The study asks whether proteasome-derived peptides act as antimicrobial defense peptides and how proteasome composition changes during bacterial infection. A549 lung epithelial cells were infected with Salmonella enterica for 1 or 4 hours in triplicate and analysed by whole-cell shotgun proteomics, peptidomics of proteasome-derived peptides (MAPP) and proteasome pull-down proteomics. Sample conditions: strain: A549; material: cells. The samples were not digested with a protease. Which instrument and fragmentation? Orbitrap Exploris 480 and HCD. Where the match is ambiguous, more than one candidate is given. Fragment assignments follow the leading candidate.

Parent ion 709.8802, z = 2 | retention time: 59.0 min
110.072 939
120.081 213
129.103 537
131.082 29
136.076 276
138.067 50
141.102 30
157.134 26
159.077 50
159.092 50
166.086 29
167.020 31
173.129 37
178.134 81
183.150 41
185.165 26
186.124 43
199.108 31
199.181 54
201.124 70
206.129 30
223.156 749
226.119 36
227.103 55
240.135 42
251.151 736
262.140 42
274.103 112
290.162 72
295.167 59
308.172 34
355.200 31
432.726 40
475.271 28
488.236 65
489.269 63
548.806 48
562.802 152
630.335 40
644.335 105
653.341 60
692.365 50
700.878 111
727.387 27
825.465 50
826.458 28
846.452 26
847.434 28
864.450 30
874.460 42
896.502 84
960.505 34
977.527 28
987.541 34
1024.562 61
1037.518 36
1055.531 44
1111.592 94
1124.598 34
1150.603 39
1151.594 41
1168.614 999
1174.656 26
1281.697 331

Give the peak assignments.
295.167 [y2 +YL]; 825.465 [y6]; 896.502 [y7 +A]; 1024.562 [y8 +Q]; 1111.592 [y9 +S]; 1168.614 [y10 +G]; 1281.697 [y11 +L]; 251.151 [b2 +HL]; 308.172 [b3 +G]; 864.450 [b8]; 432.726 [b8(2+)]; 977.527 [b9 +L]; 489.269 [b9(2+)]; 1124.598 [b10 +F]; 562.802 [b10(2+)]; 644.335 [b11(2+) +Y]; 1150.603 [y10-H2O]; 1151.594 [y10-NH3]; 290.162 [b3-H2O]; 960.505 [b9-NH3]; 223.156 [a2]; 700.878 [prec-H2O(2+)]; 110.072 [immonium H]; 120.081 [immonium F]; 136.076 [immonium Y]

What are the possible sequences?
#1 HLGSQANRLFYL [near certain, 99%]

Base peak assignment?
For m/z 1168.614, the assignment is y10: the last 10 residues (GSQANRLFYL), charge 1+.